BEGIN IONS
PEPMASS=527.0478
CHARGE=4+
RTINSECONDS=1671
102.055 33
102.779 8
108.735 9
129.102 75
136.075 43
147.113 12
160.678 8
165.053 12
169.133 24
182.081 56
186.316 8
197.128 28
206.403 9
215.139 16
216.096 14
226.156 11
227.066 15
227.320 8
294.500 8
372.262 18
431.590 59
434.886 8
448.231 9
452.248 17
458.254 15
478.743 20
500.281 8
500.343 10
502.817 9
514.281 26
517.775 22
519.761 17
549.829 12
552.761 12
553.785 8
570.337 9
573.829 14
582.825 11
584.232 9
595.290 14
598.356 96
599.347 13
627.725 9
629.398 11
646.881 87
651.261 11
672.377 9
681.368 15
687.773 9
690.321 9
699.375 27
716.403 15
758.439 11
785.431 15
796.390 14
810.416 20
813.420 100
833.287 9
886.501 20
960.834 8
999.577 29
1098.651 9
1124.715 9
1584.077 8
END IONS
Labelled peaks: y1 +K at 147.113, y3 +PK at 372.262, y5 +EK at 629.398, y6 +E at 758.439, y7 +Q at 886.501, y8 +I at 999.577, y9 +V at 1098.651, y9++ at 549.829, y10++ +P at 598.356, y11++ +P at 646.881, y11+++ at 431.590, b6 at 699.375, b7 +N at 813.420, y1-H2O at 129.102, b6-H2O at 681.368, b7-NH3 at 796.390, a7 at 785.431, internal PV-CO at 169.133, internal PV at 197.128, internal TN at 216.096, internal KP at 226.156, immonium E at 102.055
Match: LQREATNPPVIQEEKPKK
Probability correct: 0.99
PTMs: none
Calculated mass: 2104.1641 Da
Precursor mass error: -0.9 ppm
Intensity explained: 56%
From protein: Protein disulfide-isomerase A3 (PDIA3, P30101)
Protein's organism: Homo sapiens
Measured neutral mass: 2104.162 Da
Order not fixed by the main ion series: L1-T6, E14-K15, P16-K17

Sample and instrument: The sample was taken from Homo sapiens. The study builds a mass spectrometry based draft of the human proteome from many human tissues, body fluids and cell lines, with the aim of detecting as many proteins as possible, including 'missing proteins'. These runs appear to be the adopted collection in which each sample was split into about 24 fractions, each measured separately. Fragmentation = HCD.